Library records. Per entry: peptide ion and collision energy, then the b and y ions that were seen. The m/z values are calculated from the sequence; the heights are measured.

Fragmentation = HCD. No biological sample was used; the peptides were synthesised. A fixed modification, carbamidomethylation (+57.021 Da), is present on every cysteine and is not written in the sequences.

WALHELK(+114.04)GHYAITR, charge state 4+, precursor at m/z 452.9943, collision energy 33
[175.119, 170] y1
[258.124, 30] b2
[276.167, 200] y2
[312.179, 40] y5^2+
[319.158, 20] b5^2+
[380.709, 150] y6^2+
[389.251, 420] y3
[396.209, 10] b9^3+
[409.219, 200] y7^2+
[460.288, 799] y4
[480.257, 999] y11^3+
[508.267, 20] b4
[517.951, 180] y12^3+
[525.280, 20] b8^2+
[530.288, 350] y8^2+
[541.630, 330] y13^3+
[545.619, 90] b13^3+
[586.830, 270] y9^2+
[623.351, 749] y5
[637.309, 20] b5
[651.352, 310] y10^2+
[719.881, 260] y11^2+
[750.393, 30] b6
[760.410, 110] y6
[817.432, 290] y7
[1059.569, 40] y8
[1172.653, 40] y9
[1301.696, 10] y10

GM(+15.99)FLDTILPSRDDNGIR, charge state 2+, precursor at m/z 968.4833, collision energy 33
[175.119, 360] y1
[205.064, 100] b2
[288.203, 40] y2
[345.224, 50] y3
[352.133, 90] b3
[459.267, 829] y4
[515.257, 100] y9^2+
[571.799, 70] y10^2+
[574.294, 320] y5
[628.341, 100] y11^2+
[678.865, 999] y12^2+
[681.291, 30] b6
[689.321, 60] y6
[736.379, 40] y13^2+
[866.455, 90] y15^2+
[1029.507, 110] y9
[1477.699, 30] b13

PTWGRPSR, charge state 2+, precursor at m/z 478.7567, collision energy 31
[175.119, 999] y1
[199.108, 592] b2
[359.204, 644] y3
[379.706, 473] y6^2+
[430.230, 683] y7^2+
[572.326, 158] y5
[598.310, 289] b5
[758.406, 329] y6
[782.394, 302] b7
[859.453, 263] y7

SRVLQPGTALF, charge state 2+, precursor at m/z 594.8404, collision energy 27
[166.086, 260] y1
[244.140, 10] b2
[279.170, 270] y2
[343.209, 20] b3
[369.716, 40] b7^2+
[420.240, 230] b8^2+
[455.759, 300] b9^2+
[584.352, 859] b5
[605.329, 400] y6
[681.404, 10] b6
[733.388, 20] y7
[738.426, 60] b7
[839.473, 160] b8
[910.510, 999] b9
[1023.595, 300] b10

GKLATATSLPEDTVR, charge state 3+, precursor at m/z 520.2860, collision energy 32
[175.119, 60] y1
[186.124, 40] b2
[358.682, 669] y6^2+
[370.245, 20] b4
[375.235, 80] y3
[415.224, 20] y7^2+
[471.293, 30] b5
[490.262, 190] y4
[509.264, 10] y9^2+
[542.330, 40] b6
[619.305, 190] y5
[643.377, 30] b7
[716.357, 999] y6
[730.409, 150] b8
[829.441, 20] y7
[843.493, 60] b9
[916.473, 30] y8

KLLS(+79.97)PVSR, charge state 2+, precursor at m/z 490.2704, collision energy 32
[175.119, 233] y1
[242.186, 164] b2
[262.151, 137] y2
[355.270, 96] b3
[361.219, 55] y3
[426.223, 27] y7^2+
[458.272, 999] y4
[625.271, 96] y5
[738.355, 164] y6
[851.439, 151] y7